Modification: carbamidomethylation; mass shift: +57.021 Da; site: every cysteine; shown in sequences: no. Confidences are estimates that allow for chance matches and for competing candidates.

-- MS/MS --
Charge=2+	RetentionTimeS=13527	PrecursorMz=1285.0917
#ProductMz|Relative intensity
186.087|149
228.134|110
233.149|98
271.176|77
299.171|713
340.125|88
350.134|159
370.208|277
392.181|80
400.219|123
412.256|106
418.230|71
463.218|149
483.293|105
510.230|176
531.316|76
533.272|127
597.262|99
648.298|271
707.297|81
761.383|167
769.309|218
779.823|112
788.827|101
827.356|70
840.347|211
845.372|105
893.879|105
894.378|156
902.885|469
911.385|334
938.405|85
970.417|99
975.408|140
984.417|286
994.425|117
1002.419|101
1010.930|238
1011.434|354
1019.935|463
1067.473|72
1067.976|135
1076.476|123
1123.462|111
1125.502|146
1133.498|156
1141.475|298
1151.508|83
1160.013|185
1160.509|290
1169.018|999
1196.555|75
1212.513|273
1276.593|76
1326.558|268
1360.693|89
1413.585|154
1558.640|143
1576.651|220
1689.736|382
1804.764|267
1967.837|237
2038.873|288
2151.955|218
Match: SN[+0.9840]HGLSGDAATEANSYIDYAINALT
How sure: 0.95
Modifications: deamidation on N2
Chemical formula: C109H165N29O43
Monoisotopic mass: 2568.1616 Da
Precursor error: +2.8 ppm
Share of listed intensity explained: 87%
Bonds covered: 18 of 24
Precursor neutral mass: 2568.169 Da
Residues the ladder does not order: S1-H3, G4-L5, G7-D8, T11-E12, L24-T25
Identified fragments:
| m/z | ion |
|---|---|
| 186.09 | int. AN |
| 228.13 | int. IN |
| 233.15 | y2 |
| 299.17 | int. AIN |
| 340.13 | b3 |
| 350.13 | int. DYA |
| 370.21 | int. AINA |
| 392.18 | int. YID |
| 400.22 | y4-H2O |
| 412.26 | int. INAL |
| 418.23 | y4 |
| 463.22 | int. IDYA |
| 510.23 | b5 |
| 531.32 | y5 |
| 597.26 | b6 |
| 707.30 | b15^2 |
| 769.31 | b8 |
| 779.82 | b16-H2O^2 |
| 788.83 | b16^2 |
| 840.35 | b9 |
| 845.37 | b17^2 |
| 893.88 | b18-H2O^2 |
| 894.38 | b18-NH3^2 |
| 902.89 | b18^2 |
| 911.39 | b10 |
| 975.41 | b19-H2O^2 |
| 984.42 | b19^2 |
| 994.43 | b11-H2O |
| 1010.93 | b20-H2O^2 |
| 1011.43 | b20-H2O^2 isotope |
| 1019.94 | b20^2 |
| 1067.47 | b21-H2O^2 |
| 1067.98 | b21-H2O^2 isotope |
| 1076.48 | b21^2 |
| 1123.46 | b12-H2O |
| 1133.50 | b22^2 |
| 1141.48 | b12 |
| 1160.01 | b23-H2O^2 |
| 1160.51 | b23-NH3^2 |
| 1169.02 | b23^2 |
| 1212.51 | b13 |
| 1326.56 | b14 |
| 1413.59 | b15 |
| 1558.64 | b16-H2O |
| 1576.65 | b16 |
| 1689.74 | b17 |
| 1804.76 | b18 |
| 1967.84 | b19 |
| 2038.87 | b20 |
| 2151.96 | b21 |

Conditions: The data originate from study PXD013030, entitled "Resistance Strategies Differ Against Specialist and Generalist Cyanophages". Sample conditions: organism: Synechococcus; treatment: cyanophage infection. Digest: trypsin. Acquisition details: instrument Q Exactive, fragmentation HCD.